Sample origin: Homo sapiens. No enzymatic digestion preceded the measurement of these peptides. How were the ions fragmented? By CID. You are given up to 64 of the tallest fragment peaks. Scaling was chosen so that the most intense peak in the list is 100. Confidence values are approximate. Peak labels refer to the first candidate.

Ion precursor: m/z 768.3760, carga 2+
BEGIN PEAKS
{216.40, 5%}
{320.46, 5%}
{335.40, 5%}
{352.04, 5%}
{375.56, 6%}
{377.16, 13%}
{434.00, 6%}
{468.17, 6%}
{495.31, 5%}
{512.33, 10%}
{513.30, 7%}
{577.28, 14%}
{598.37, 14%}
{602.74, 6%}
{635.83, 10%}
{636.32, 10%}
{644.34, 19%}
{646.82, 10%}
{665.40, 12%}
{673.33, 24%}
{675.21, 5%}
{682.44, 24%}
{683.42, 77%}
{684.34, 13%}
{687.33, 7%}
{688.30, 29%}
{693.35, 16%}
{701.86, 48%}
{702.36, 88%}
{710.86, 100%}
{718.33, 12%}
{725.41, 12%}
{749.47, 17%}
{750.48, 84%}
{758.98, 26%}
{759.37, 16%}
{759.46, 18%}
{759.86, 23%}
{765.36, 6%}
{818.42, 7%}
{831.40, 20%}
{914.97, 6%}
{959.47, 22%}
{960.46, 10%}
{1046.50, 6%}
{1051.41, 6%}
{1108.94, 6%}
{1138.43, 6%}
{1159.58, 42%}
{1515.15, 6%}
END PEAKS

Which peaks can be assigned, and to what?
{"377.16": "y3", "577.28": "y5", "818.42": "y7", "646.82": "y11^2", "710.86": "y12^2", "718.33": "b6", "831.40": "b7", "959.47": "b8", "1046.50": "b9", "1159.58": "b10", "644.34": "b11^2", "701.86": "b12^2", "687.33": "y6-18", "702.36": "y12-17^2", "635.83": "b11-17^2", "693.35": "b12-17^2", "759.37": "precursor-18^2", "759.86": "precursor-17^2"}

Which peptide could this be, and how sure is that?
DQRNGFIQSLKDD (confidence 99%)

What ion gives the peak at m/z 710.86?
m/z 710.86 is due to y12^2, that is, the last 12 residues (QRNGFIQSLKDD), charge 2+.

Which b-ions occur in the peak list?
b6, b7, b8, b9, b10, b11 and b12.

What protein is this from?
Immunoglobulin G-binding protein A (spa, P38507, Staphylococcus aureus), residues 59 to 71.